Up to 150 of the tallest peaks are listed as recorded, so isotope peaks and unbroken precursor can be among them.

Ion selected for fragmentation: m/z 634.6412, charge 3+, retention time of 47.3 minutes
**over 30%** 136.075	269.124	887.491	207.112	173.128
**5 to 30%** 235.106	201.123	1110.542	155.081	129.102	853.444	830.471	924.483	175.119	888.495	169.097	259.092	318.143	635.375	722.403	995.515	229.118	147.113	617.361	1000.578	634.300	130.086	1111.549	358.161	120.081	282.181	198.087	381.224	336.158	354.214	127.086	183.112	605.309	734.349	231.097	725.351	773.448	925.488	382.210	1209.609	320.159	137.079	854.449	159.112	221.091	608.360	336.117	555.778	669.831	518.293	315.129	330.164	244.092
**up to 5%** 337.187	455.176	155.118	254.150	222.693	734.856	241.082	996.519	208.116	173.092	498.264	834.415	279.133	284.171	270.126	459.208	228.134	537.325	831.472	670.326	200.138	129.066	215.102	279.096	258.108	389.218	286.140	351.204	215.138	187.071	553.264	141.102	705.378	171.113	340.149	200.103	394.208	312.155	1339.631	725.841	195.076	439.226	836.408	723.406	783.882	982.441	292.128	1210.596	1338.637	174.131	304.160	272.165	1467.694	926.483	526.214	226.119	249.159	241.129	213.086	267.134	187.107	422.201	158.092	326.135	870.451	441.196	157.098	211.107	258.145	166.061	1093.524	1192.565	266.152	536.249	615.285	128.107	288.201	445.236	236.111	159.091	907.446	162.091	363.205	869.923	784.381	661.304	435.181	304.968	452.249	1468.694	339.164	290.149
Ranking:
  YATVEEVDAAMNARPHK (confidence 99%)
Mods: none; Calculated monoisotopic mass: 1900.9101 Da; Error: -4.4 ppm; Matched intensity: 58%; Protein match: Heterogeneous nuclear ribonucleoprotein A1 (Hnrnpa1, P49312); Protein's organism: Mus musculus; Observed mass: 1900.902 Da; Cleavage: one end was not made by the enzyme; Residues whose order the peaks leave open: none
Annotated peaks: Y immonium at 136.08, a2 at 207.11, TV-CO internal at 173.13, b2 at 235.11, TV internal at 201.12, y10 at 1110.54, AT-H2O internal at 155.08, y1-H2O at 129.10, y7 at 853.44, y8 at 924.48, EE internal at 259.09, b3-H2O at 318.14, y6 at 722.40, y9 at 995.52, VE internal at 229.12, y1 at 147.11, y1-NH3 at 130.09, y10+i at 1111.55, VEE internal at 358.16, y3 at 381.22, b3 at 336.16, TV-H2O internal at 183.11, y11^2 at 605.31, y13^2 at 734.35, EE-CO internal at 231.10, y13-H2O^2 at 725.35, y8+i at 925.49, y11 at 1209.61, Y immonium+i at 137.08, y7+i at 854.45, y5 at 608.36, y10^2 at 555.78, y12^2 at 669.83, TVE internal at 330.16, y13^2+i at 734.86, EE-H2O internal at 241.08, y9+i at 996.52, a2+i at 208.12, AT internal at 173.09, y9^2 at 498.26, y15^2 at 834.42, y2 at 284.17, TVEE internal at 459.21, y4 at 537.33, VD internal at 215.10, DAA internal at 258.11, VDA internal at 286.14, DA internal at 187.07, y6-NH3 at 705.38, VEE-H2O internal at 340.15, TVE-H2O internal at 312.16, y12+i at 1339.63, y13-NH3^2 at 725.84, y7-NH3 at 836.41, y6+i at 723.41, y14^2 at 783.88, y12 at 1338.64, TV-CO internal+i at 174.13, y13 at 1467.69, y8+2i at 926.48, VD-CO internal at 187.11, VE-H2O internal at 211.11, y10-NH3 at 1093.52, b2+i at 236.11, y8-NH3 at 907.45, y16^2 at 869.92, y14^2+i at 784.38, y13+i at 1468.69

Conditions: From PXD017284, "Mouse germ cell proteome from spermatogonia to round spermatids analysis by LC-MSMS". This one is from Mus musculus. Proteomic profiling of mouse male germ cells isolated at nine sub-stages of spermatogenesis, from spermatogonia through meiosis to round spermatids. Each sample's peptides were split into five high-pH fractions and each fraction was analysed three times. Digest: trypsin. The instrument in this experiment was Q Exactive HF; ions were fragmented by HCD.